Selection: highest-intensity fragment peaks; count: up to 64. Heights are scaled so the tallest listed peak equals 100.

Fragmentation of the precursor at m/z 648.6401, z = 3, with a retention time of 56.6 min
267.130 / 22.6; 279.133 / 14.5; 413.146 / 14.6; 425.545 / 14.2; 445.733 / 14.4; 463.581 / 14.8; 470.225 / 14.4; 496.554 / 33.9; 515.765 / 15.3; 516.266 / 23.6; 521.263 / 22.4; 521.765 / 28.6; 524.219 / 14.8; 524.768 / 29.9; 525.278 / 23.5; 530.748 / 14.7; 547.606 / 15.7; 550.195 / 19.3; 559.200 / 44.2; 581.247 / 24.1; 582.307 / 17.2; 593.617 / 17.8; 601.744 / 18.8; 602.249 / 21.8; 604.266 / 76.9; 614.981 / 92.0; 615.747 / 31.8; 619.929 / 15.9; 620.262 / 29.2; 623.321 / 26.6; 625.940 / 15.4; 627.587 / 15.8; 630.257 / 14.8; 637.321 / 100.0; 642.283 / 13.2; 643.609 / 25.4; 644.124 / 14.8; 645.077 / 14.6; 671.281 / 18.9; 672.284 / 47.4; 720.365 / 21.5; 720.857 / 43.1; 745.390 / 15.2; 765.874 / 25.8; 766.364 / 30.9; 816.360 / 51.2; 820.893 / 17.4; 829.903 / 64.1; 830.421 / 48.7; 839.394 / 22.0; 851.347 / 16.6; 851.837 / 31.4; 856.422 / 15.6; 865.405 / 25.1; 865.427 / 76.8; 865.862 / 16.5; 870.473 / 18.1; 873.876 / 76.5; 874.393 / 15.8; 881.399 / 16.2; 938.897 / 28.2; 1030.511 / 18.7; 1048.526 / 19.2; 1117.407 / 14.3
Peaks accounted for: y_2 = 267.13; y_5 = 671.28; b_7(2+) = 445.73; b_9 = 1048.53; b_9(2+) = 524.77; b_11(2+) = 637.32; b_14(2+) = 839.39; b_9-H2O = 1030.51; b_9-H2O(2+) = 515.77; b_15-NH3(2+) = 881.40
Sequences that fit:
#1 LHNFHQLSAPQPC(+57.02)FTF, 0.65
#2 something unlisted, 0.35
Neutral mass: 1942.898 Da

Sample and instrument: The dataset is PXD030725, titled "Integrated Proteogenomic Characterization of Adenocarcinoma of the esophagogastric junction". The sample was obtained from Homo sapiens. Experimental condition: material: esophagogastric junction tissue. The digest was prepared with trypsin. Instrument = autoflex.